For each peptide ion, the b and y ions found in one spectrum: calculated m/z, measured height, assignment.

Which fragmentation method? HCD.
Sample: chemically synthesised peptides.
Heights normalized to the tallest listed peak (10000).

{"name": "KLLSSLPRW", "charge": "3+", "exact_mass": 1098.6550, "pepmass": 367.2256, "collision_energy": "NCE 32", "peakList": [[205.097, 173, "y1"], [221.655, 122, "b4 2+"], [229.629, 887, "y3 2+"], [242.186, 266, "b2"], [355.270, 490, "b3"], [361.198, 958, "y2"], [442.302, 560, "b4"], [458.251, 10000, "y3"], [529.334, 1576, "b5"], [571.335, 269, "y4"], [658.367, 217, "y5"]]}

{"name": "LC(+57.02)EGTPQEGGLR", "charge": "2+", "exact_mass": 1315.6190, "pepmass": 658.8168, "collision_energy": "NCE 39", "peakList": [[175.119, 1799, "y1"], [274.122, 1870, "b2"], [288.203, 133, "y2"], [345.224, 341, "y3"], [378.704, 492, "y7 2+"], [402.246, 2764, "y4"], [531.289, 989, "y5"], [659.347, 3008, "y6"], [756.400, 10000, "y7"], [857.448, 693, "y8"], [914.469, 3943, "y9"], [1043.512, 4294, "y10"], [1203.542, 505, "y11"]]}

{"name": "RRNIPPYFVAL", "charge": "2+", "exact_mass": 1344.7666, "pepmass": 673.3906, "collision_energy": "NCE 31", "peakList": [[132.102, 935, "y1"], [203.139, 1543, "y2"], [449.256, 2988, "b7 2+"], [522.791, 10000, "b8 2+"], [540.336, 2457, "b4"], [572.325, 9131, "b9 2+"], [607.843, 6758, "b10 2+"], [806.445, 2822, "y7"], [1044.574, 1383, "b8"]]}

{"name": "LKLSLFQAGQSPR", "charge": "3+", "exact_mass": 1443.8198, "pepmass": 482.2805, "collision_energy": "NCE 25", "peakList": [[136.589, 61, "y2 2+"], [175.119, 191, "y1"], [180.106, 67, "y3 2+"], [242.186, 1037, "b2"], [244.135, 355, "y4 2+"], [272.172, 728, "y2"], [272.646, 396, "y5 2+"], [278.197, 55, "b5 2+"], [308.164, 659, "y6 2+"], [351.731, 586, "b6 2+"], [355.270, 237, "b3"], [359.204, 2686, "y3"], [372.193, 691, "y7 2+"], [415.760, 1372, "b7 2+"], [442.302, 622, "b4"], [445.728, 541, "y8 2+"], [451.279, 424, "b8 2+"], [479.790, 115, "b9 2+"], [487.262, 2120, "y4"], [502.270, 104, "y9 2+"], [543.819, 50, "b10 2+"], [544.284, 8955, "y5"], [545.786, 58, "y10 2+"], [555.386, 1864, "b5"], [587.335, 27, "b11 2+"], [602.328, 315, "y11 2+"], [615.321, 10000, "y6"], [666.375, 615, "y12 2+"], [702.455, 2070, "b6"], [743.379, 1760, "y7"], [830.513, 1132, "b7"], [890.448, 214, "y8"], [901.551, 335, "b8"], [958.572, 104, "b9"], [1003.532, 29, "y9"], [1086.631, 21, "b10"], [1090.564, 33, "y10"]]}

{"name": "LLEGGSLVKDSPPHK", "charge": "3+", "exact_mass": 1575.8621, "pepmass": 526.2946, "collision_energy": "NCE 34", "peakList": [[147.113, 6108, "y1"], [227.175, 4653, "b2"], [284.172, 1929, "y2"], [381.224, 1423, "y3"], [478.277, 3577, "y4"], [554.311, 2029, "y10 2+"], [565.309, 4639, "y5"], [582.822, 590, "y11 2+"], [611.333, 5562, "y12 2+"], [675.854, 10000, "y13 2+"], [680.336, 3113, "y6"], [808.431, 4536, "y7"], [907.500, 2886, "y8"], [1020.584, 779, "y9"]]}

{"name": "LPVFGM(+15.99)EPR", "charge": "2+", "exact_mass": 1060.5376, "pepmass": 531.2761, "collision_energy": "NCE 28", "peakList": [[175.119, 89, "y1"], [211.144, 1772, "b2"], [272.172, 1245, "y2"], [310.213, 853, "b3"], [376.673, 213, "y6 2+"], [401.214, 142, "y3"], [426.208, 349, "y7 2+"], [457.281, 350, "b4"], [474.734, 10000, "y8 2+"], [514.302, 43, "b5"], [548.250, 193, "y4"], [605.271, 1954, "y5"], [661.338, 70, "b6"], [752.340, 4670, "y6"], [790.380, 344, "b7"], [851.408, 2537, "y7"], [887.433, 20, "b8"], [948.461, 710, "y8"]]}

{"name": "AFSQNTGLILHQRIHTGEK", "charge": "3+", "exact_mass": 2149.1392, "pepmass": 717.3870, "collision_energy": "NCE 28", "peakList": [[147.113, 507, "y1"], [219.113, 2783, "b2"], [306.145, 1133, "b3"], [434.225, 367, "y4"], [571.283, 318, "y5"], [609.839, 1082, "y10 2+"], [666.381, 550, "y11 2+"], [751.434, 3069, "y13 2+"], [801.957, 3467, "y14 2+"], [858.968, 7056, "b15 2+"], [858.979, 7056, "y15 2+"], [923.008, 1777, "y16 2+"], [966.524, 10000, "y17 2+"], [1105.586, 934, "y9"]]}

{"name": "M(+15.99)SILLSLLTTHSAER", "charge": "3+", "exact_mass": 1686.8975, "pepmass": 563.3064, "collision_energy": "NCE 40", "peakList": [[175.119, 5522, "y1"], [235.075, 7437, "b2"], [300.148, 3357, "y5 2+"], [304.162, 553, "y2"], [348.159, 8232, "b3"], [350.672, 1705, "y6 2+"], [375.199, 1448, "y3"], [401.196, 2462, "y7 2+"], [457.738, 3198, "y8 2+"], [461.243, 782, "b4"], [462.231, 5874, "y4"], [514.280, 1409, "y9 2+"], [557.796, 2886, "y10 2+"], [574.327, 131, "b5"], [599.290, 5308, "y5"], [614.338, 1493, "y11 2+"], [661.359, 113, "b6"], [670.880, 509, "y12 2+"], [700.337, 5156, "y6"], [727.422, 62, "y13 2+"], [801.385, 10000, "y7"], [914.469, 5581, "y8"], [1027.553, 1615, "y9"], [1114.585, 4041, "y10"], [1227.669, 1183, "y11"], [1340.753, 240, "y12"]]}